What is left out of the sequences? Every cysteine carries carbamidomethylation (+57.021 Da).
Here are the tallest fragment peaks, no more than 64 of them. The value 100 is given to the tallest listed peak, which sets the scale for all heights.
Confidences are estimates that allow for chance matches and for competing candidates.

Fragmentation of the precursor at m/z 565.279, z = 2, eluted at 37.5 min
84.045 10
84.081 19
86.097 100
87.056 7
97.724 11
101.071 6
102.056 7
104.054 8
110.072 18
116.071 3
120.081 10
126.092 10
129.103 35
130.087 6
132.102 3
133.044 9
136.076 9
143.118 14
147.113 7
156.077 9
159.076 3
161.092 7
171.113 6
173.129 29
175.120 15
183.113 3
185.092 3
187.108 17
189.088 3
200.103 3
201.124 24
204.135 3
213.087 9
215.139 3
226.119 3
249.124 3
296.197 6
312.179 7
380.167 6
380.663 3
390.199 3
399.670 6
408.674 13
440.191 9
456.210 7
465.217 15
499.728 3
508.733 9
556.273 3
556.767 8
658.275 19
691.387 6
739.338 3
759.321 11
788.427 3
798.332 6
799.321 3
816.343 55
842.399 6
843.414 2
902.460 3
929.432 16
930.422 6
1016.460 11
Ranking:
* LSLGTGCEHR (prob. 0.99)
Modifications: only the fixed ones | Elemental formula: C45H76N16O16S | Theoretical neutral mass: 1128.5346 Da | Intensity explained: 65% | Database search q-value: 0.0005 | Precursor neutral mass: 1128.543 Da | Stretches of unproven order: G6-E8
Assignments:
  84.045 imm. E-H2O
  86.097 imm. L/I
  102.056 imm. E
  110.072 imm. H
  133.044 imm. C(cam)
  143.118 internal LG-CO
  159.076 internal GT
  171.113 internal LG
  173.129 a2
  175.120 y1
  183.113 b2-H2O
  201.124 b2
  296.197 b3-H2O
  312.179 y2
  380.167 y6 2+
  399.670 y7-H2O 2+
  408.674 y7 2+
  456.210 y8-H2O 2+
  465.217 y8 2+
  499.728 y9-H2O 2+
  508.733 y9 2+
  556.273 precursor-H2O 2+
  556.767 precursor-NH3 2+
  658.275 y5
  759.321 y6
  798.332 y7-H2O
  799.321 y7-NH3
  816.343 y7
  929.432 y8
  1016.460 y9

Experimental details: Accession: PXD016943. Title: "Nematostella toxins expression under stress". Species sampled: Nematostella vectensis. Sample conditions: material: whole polyps (3 females pooled); strain: North Carolina population; treatment: control (20 °C, normal conditions). The enzyme used for digestion was trypsin. These are HCD spectra acquired on Q Exactive.